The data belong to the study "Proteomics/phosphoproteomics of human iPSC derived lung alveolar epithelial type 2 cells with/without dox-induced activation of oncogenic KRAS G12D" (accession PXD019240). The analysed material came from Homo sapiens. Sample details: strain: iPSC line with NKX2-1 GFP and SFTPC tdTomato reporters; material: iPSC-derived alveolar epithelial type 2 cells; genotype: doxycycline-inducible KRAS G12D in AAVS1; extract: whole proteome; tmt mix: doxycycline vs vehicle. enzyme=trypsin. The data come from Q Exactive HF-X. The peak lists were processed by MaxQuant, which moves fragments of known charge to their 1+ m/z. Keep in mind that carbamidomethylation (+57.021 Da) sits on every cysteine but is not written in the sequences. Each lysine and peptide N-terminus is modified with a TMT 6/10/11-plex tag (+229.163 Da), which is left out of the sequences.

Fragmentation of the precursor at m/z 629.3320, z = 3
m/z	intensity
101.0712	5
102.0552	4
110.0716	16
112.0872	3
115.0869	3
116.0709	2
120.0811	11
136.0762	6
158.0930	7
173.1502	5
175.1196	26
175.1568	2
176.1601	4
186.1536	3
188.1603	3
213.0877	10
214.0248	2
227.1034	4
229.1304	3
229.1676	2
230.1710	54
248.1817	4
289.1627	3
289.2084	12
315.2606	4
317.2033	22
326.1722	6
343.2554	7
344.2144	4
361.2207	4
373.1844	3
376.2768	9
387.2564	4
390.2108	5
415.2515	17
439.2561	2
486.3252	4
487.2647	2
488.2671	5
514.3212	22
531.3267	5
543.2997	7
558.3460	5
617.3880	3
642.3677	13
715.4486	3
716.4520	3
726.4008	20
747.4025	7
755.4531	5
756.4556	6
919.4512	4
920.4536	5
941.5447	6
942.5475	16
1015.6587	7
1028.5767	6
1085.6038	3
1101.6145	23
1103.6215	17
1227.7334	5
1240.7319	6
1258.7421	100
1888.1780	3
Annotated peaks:
m/z 101.0712: Q immonium
m/z 102.0552: E immonium
m/z 112.0872: R-NH3 immonium
m/z 158.0930: y1-NH3
m/z 175.1196: y1
m/z 230.1710: whole tag
m/z 326.1722: int(PDI)
m/z 344.2144: b1
m/z 361.2207: y3
m/z 387.2564: a2
m/z 415.2515: b2
m/z 486.3252: a3
m/z 514.3212: b3
m/z 531.3267: y5
m/z 726.4008: b5
m/z 747.4025: y7
m/z 919.4512: y9
Sequence: NAVPDIQGDSEAVSVR
Est. probability: 99%
Molecular formula: C76[13C]4H133N22[15N]O29; Theoretical neutral mass: 1884.9744 Da; Precursor mass error: -0.1 ppm; Bond coverage: 9 of 15; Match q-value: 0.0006; Protein: cAMP-dependent protein kinase inhibitor gamma (PKIG, Q9Y2B9); Location: 21-36